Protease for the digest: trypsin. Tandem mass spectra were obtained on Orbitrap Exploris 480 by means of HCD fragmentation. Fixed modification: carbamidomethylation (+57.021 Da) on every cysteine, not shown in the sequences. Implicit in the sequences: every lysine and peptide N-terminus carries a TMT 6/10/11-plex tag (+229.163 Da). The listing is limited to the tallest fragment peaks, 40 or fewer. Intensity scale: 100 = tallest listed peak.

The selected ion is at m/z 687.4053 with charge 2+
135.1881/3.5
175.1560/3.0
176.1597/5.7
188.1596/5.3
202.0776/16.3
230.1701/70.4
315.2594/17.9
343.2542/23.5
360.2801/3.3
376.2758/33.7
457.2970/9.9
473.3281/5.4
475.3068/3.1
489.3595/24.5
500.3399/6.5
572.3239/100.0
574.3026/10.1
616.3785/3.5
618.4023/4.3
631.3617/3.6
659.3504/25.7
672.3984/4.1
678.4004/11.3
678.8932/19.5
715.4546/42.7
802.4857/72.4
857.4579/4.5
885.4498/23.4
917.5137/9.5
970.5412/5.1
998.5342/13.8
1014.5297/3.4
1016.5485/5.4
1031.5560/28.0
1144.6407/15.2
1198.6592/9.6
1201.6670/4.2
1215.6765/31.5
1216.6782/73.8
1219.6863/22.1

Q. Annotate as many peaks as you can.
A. 230.1701 -> tag ion; 315.2594 -> a1; 343.2542 -> b1; 376.2758 -> y1; 457.2970 -> b2; 489.3595 -> y2; 572.3239 -> b3; 618.4023 -> y3; 631.3617 -> a4; 659.3504 -> b4; 678.4004 -> precursor-H2O++; 678.8932 -> precursor-NH3++; 715.4546 -> y4; 802.4857 -> y5; 857.4579 -> a6; 885.4498 -> b6; 917.5137 -> y6; 970.5412 -> a7; 998.5342 -> b7; 1014.5297 -> y7-NH3; 1031.5560 -> y7

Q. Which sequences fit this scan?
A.
1) LNDSPELK - 99%

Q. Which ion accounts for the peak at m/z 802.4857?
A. The identity of the m/z 802.4857 peak is y5: the last 5 residues (SPELK), charge 1+.

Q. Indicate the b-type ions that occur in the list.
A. b1, b2, b3, b4, b6 and b7.

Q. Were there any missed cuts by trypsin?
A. Missed cleavages: none.